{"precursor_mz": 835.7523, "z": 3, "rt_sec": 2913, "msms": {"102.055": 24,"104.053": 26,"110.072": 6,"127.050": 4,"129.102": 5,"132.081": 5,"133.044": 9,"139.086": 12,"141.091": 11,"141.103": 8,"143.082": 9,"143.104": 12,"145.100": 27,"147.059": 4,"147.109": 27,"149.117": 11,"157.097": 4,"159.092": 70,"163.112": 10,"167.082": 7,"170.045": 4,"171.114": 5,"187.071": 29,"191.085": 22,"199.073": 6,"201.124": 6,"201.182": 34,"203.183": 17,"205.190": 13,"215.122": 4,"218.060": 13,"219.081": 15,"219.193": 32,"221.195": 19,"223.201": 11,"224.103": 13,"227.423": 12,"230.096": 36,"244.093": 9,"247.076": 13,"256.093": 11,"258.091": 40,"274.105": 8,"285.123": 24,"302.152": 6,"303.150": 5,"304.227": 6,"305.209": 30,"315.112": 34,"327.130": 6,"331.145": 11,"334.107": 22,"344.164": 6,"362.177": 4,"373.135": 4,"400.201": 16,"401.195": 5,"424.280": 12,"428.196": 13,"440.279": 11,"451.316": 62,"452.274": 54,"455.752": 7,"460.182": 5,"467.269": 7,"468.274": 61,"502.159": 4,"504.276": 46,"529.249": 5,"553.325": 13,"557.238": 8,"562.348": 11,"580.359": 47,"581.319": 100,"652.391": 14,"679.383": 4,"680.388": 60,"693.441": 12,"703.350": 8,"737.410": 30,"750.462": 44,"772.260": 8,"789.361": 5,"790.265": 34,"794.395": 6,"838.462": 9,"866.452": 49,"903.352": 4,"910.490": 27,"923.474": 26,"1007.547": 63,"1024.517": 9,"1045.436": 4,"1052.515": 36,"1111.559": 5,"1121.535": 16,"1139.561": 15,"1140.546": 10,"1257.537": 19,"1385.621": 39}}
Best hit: [iTRAQ8plex]-FEVGEGESMDLPC[Carbamidomethyl]GLEK[iTRAQ8plex] [secure, 99%]
Modifications: an iTRAQ 8-plex tag on the N-terminus, carbamidomethylation on C13 and an iTRAQ 8-plex tag on K17; Formula: C94[13C]14H173N25[15N]2O36S2; Monoisotopic mass: 2504.2388 Da; Error: -1.5 ppm; Matched intensity: 61%; Cleavages seen: 14 of 16; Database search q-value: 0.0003
Ion assignments:
102.055,imm E
104.053,imm M
129.102,internal VG-CO
133.044,imm C(cam)
157.097,internal VG
187.071,internal GE
191.085,internal SM-CO
218.060,internal C[Carbamidomethyl]G
219.081,internal SM
230.096,internal PC[Carbamidomethyl]-CO
244.093,internal GEG
247.076,internal MD
258.091,internal PC[Carbamidomethyl]
305.209,intact tag
315.112,internal PC[Carbamidomethyl]G
334.107,internal SMD
373.135,internal GEGE
424.280,a1
428.196,internal LPC[Carbamidomethyl]G
451.316,y1
452.274,b1
455.752,y5 2+
460.182,internal C[Carbamidomethyl]GLE
504.276,y6 2+
553.325,a2
557.238,internal PC[Carbamidomethyl]GLE
562.348,y2-H2O
580.359,y2
581.319,b2
652.391,a3
680.388,b3
693.441,y3
737.410,b4
750.462,y4
838.462,a5
866.452,b5
910.490,y5
923.474,b6
1007.547,y6
1024.517,a7
1052.515,b7
1121.535,b8-H2O
1385.621,b10

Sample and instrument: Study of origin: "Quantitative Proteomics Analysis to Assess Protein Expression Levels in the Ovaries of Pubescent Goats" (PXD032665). In terms of species, the sample is from Capra hircus. Experimental condition: strain: Anhui white goat; material: ovary; itraq mix: prepubertal and pubertal ovaries. Proteolysis: trypsin. Acquired on Q Exactive HF.